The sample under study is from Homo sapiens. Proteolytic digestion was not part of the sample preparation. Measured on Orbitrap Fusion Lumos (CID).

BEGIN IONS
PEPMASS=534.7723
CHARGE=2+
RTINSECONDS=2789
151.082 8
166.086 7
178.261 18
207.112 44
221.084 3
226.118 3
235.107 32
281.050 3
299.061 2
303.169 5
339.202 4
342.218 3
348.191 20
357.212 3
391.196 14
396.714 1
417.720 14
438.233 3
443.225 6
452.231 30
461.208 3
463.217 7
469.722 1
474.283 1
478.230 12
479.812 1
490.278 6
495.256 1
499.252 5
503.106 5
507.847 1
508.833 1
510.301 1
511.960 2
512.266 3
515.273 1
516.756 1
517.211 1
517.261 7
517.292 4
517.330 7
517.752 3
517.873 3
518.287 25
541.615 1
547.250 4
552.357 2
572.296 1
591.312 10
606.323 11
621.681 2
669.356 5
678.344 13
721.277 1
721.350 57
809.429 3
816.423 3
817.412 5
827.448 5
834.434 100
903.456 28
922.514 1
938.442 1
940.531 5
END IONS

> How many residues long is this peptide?
9 residues long.

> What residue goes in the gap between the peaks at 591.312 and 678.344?
Gap 87.032: serine (S), residue mass 87.032.

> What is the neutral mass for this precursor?
The value is 1067.530 Da, the product of (m/z − 1.00728) and 2.

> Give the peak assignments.
y1 (166.086); y3 (391.196); y4 (478.230); y5 (606.323); y6 (721.350); y7 (834.434); y7++ (417.720); y8++ (499.252); b2 (235.107); b3 (348.191); b4 (463.217); b5 (591.312); b6 (678.344); b8 (903.456); b8++ (452.231); y7-H2O (816.423); y7-NH3 (817.412); b8-H2O++ (443.225); a2 (207.112); PQ internal (226.118); LDK internal (357.212)

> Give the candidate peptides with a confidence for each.
* AYLDKSPQF | 99%

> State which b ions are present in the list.
b2, b3, b4, b5, b6 and b8.